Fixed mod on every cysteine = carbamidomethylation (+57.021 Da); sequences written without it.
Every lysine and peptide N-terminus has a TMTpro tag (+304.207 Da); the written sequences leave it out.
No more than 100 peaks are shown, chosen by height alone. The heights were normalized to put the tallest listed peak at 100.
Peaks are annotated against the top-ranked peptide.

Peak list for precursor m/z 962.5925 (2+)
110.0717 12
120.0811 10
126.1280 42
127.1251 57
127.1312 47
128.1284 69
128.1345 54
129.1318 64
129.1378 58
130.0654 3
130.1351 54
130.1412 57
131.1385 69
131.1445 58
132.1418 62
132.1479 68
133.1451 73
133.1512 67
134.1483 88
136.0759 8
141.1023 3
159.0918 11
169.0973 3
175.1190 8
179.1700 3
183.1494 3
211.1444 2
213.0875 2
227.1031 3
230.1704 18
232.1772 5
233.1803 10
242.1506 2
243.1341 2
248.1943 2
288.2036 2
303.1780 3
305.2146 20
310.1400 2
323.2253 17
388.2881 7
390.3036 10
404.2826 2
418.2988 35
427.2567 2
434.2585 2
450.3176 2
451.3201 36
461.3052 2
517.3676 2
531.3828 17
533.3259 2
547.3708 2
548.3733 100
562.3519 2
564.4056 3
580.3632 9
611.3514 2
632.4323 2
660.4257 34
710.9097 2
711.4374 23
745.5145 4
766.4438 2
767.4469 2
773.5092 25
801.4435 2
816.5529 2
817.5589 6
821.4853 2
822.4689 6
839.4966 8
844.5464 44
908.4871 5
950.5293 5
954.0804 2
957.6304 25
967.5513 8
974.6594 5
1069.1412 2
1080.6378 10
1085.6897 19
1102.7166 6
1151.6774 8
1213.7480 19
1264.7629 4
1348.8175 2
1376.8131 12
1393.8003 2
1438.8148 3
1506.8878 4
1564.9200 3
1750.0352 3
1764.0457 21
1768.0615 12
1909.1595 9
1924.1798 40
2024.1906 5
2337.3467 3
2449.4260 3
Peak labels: 126.1280 [tag reporter], 127.1251 [tag reporter], 127.1312 [tag reporter], 128.1284 [tag reporter], 128.1345 [tag reporter], 129.1318 [tag reporter], 129.1378 [tag reporter], 130.1351 [tag reporter], 130.1412 [tag reporter], 131.1385 [tag reporter], 131.1445 [tag reporter], 132.1418 [tag reporter], 132.1479 [tag reporter], 133.1451 [tag reporter], 133.1512 [tag reporter], 134.1483 [tag reporter], 136.0759 [immonium Y], 242.1506 [int(LQ)], 243.1341 [int(LE)], 305.2146 [cleaved tag], 390.3036 [a1], 418.2988 [b1], 427.2567 [int(LELA)], 451.3201 [y1], 531.3828 [b2], 548.3733 [y2], 632.4323 [a3], 660.4257 [b3], 711.4374 [y3], 745.5145 [a4], 773.5092 [b4], 816.5529 [a5], 821.4853 [y4-H2O], 822.4689 [y4-NH3], 839.4966 [y4], 844.5464 [b5], 950.5293 [y5-NH3], 954.0804 [p-NH3++], 957.6304 [b6], 967.5513 [y5], 1080.6378 [y6], 1085.6897 [b7], 1151.6774 [y7], 1213.7480 [b8], 1264.7629 [y8], 1348.8175 [a9], 1376.8131 [b9], 1393.8003 [y9], 1506.8878 [y10], 1924.1798 [p]
Candidate sequences:
1. LLELALQQYPK: 99%
Mods: only the fixed ones
Monoisotopic mass: 1923.1690 Da
Bond coverage: 10 of 10
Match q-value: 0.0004
Taxon: Python bivittatus
Precursor neutral mass: 1923.170 Da
Stretches of unproven order: none

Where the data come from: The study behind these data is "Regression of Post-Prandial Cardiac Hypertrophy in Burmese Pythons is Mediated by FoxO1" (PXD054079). This one is from Python bivittatus. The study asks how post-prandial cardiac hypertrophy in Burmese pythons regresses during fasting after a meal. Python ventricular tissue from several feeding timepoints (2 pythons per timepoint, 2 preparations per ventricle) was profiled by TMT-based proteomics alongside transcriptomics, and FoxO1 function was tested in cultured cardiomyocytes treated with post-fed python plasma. Conditions of this sample: material: heart ventricle tissue; mixed: pooled feeding timepoints (TMT multiplex). Digestion: trypsin. The experiment used Q Exactive HF-X as its mass spectrometer. The software merged each recognised isotope cluster into one peak at charge 1.